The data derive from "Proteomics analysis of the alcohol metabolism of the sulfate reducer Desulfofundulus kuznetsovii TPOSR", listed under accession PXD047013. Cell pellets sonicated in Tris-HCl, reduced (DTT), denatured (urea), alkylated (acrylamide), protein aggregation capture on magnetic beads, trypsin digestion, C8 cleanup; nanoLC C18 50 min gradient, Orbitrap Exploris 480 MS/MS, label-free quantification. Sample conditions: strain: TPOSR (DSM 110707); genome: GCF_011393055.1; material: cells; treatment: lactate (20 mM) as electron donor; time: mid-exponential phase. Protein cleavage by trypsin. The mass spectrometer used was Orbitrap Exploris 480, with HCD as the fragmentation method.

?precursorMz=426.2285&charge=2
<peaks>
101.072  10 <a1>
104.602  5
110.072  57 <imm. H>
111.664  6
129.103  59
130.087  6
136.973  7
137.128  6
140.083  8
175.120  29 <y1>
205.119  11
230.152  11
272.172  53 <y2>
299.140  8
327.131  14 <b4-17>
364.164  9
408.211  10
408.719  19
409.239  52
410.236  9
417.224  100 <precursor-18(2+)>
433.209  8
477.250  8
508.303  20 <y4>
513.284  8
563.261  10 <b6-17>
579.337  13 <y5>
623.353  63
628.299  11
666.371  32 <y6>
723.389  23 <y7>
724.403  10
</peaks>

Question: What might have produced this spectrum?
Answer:
1. QGSAVHPR 0.99

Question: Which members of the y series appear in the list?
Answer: y1, y2, y4, y5, y6 and y7.

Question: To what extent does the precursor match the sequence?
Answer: Taking 426.2278 as the calculated m/z, the error equals +1.8 ppm.

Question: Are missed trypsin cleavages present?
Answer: There are none.

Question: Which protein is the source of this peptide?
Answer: Putative adenylylsulfate reductase-associated electron transfer protein QmoB (SAMN02745219_03060, A0A1M6L585, Desulfofundulus thermosubterraneus), residues 509 to 516.